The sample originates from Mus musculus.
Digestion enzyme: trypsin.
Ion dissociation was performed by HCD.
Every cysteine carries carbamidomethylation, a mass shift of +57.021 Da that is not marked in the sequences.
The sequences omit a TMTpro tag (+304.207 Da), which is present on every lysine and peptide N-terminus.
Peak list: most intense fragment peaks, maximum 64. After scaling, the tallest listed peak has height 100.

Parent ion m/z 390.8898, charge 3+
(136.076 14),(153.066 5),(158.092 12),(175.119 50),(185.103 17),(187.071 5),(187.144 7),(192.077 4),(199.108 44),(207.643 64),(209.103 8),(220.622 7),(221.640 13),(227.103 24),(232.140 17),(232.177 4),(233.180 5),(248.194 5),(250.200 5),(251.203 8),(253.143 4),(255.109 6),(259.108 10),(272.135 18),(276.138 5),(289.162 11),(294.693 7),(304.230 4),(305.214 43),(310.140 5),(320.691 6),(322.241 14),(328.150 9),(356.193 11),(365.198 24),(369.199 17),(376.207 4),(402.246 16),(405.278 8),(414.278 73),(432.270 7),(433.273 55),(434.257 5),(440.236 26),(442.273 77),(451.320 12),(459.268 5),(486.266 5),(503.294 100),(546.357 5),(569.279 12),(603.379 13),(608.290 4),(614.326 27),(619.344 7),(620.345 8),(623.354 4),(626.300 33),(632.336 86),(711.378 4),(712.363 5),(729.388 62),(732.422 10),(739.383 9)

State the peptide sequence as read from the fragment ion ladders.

The precursor m/z of 390.8898 at charge 3+ translates to a neutral mass of 1169.648 Da.

The y series is read from the C-terminus and starts from water plus a proton (19.018):
y1 175.119: +156.101 = R
y2 289.162: +114.043 = N
y3 402.246: +113.084 = L/I
y4 503.294: +101.048 = T
y5 632.336: +129.042 = E
y6 729.388: +97.052 = P
Final y -> MH+: 441.27 = H with the terminal +304.21

Result: HPETINR, 1169.648 Da (calculated). The masses do not tell L from I, so that choice is not read from the ladders.

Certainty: very strong
Peaks accounted for: y_1-NH3 158.092, y_1 175.119, int PE-CO 199.108, b_1(2+) 221.640, int PE 227.103, y_2-NH3 272.135, y_2 289.162, intact tag 305.214, int PET-H2O 310.140, int PET 328.150, y_6-H2O(2+) 356.193, y_6(2+) 365.198, b_4-H2O(2+) 376.207, y_3 402.246, a_1 414.278, b_1 442.273, y_4-NH3 486.266, y_4 503.294, y_5-H2O 614.326, y_5 632.336, y_6-H2O 711.378, y_6-NH3 712.363, y_6 729.388